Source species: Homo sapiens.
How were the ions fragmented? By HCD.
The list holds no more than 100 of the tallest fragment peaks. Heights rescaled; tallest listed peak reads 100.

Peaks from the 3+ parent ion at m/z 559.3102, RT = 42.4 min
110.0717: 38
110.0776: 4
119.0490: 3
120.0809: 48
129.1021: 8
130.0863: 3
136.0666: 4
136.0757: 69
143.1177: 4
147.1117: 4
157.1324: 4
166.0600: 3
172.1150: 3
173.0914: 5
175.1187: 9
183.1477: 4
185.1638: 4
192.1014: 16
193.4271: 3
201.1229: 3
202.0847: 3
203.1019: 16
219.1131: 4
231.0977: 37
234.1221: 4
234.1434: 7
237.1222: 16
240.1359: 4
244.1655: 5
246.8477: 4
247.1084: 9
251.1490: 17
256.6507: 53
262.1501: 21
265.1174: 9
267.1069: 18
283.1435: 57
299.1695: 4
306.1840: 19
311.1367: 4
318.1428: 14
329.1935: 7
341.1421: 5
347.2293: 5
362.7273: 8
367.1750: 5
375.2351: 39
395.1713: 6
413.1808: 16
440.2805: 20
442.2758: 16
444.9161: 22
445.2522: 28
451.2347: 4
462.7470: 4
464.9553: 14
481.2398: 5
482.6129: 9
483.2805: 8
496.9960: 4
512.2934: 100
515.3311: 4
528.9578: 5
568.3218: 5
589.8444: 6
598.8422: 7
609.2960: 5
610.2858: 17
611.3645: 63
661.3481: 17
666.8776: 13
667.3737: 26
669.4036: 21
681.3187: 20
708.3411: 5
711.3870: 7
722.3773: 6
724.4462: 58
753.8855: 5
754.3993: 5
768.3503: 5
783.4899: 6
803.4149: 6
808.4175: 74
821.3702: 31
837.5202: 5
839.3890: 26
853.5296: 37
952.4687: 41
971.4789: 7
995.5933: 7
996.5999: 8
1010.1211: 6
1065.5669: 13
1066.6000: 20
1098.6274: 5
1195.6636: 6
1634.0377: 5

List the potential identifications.
TEIHEASAILVHLSR
How sure: secure, 99%

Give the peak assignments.
512.2934 -> y4 | 611.3645 -> y5 | 724.4462 -> y6 | 256.6507 -> y4²⁺ | 952.4687 -> b9 | 375.2351 -> y3 | 110.0717 -> imm. H | 231.0977 -> b2 | 821.3702 -> b8-H2O | 445.2522 -> y12³⁺+i | 839.3890 -> b8 | 444.9161 -> y12³⁺ | 262.1501 -> y2 | 681.3187 -> b6 | 306.1840 -> y5²⁺ | 267.1069 -> HE internal | 610.2858 -> b5 | 251.1490 -> IH internal | 203.1019 -> a2 | 1065.5669 -> b10 | 666.8776 -> y12²⁺ | 482.6129 -> y13³⁺ | 175.1187 -> y1 | 362.7273 -> y6²⁺ | 996.5999 -> y9+i | 995.5933 -> y9 | 768.3503 -> b7 | 837.5202 -> y7 | 481.2398 -> b4 | 201.1229 -> LS internal